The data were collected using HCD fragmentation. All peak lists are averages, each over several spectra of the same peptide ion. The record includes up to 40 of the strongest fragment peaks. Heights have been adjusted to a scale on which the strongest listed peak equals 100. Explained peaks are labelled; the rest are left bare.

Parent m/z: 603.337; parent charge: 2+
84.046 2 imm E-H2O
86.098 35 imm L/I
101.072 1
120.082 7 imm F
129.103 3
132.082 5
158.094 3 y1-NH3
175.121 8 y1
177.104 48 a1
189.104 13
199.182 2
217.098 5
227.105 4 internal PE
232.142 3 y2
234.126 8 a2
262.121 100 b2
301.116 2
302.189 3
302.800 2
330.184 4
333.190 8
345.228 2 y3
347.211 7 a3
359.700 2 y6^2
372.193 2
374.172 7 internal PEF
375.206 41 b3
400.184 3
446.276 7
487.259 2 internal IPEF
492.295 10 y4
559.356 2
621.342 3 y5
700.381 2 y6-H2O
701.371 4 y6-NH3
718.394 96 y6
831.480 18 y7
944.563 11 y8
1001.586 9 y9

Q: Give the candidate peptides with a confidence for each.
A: [Carbamidomethyl]-FGLIPEFIGR 99%

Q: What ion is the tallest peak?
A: The peak at m/z 262.121 is b2: the first 2 residues (FG), charge 1+.